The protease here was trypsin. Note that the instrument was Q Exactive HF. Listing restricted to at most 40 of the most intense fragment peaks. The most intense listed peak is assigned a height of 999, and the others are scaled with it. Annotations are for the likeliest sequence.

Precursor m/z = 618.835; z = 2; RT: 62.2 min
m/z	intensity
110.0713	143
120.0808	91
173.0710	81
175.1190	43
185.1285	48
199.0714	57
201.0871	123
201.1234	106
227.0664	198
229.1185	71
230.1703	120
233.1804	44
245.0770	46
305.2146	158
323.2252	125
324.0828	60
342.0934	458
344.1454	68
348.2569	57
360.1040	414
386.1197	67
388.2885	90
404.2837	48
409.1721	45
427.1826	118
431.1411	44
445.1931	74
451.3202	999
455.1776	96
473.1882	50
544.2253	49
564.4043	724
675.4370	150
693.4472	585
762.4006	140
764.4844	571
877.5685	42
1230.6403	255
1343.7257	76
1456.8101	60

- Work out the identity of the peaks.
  {"LA internal": 185.1285, "AE internal": 201.0871, "DL-CO internal": 201.1234, "b2-H2O+": 227.0664, "DL internal": 229.1185, "b2+": 245.0770, "cleaved tag": 305.2146, "b3-H2O+": 342.0934, "DDL internal": 344.1454, "b3+": 360.1040, "a4+": 445.1931, "y1+": 451.3202, "b4-H2O+": 455.1776, "b4+": 473.1882, "b5+": 544.2253, "y2+": 564.4043, "y3-H2O+": 675.4370, "y3+": 693.4472, "y4+": 764.4844, "y5+": 877.5685}

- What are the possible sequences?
  EDDLAELK[TMTpro] [99%]

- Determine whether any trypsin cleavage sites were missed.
  It has none.

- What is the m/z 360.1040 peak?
  You are looking at b3+ at m/z 360.1040, which corresponds to the first 3 residues (EDD), charge 1+.

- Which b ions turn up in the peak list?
  b2, b3, b4 and b5.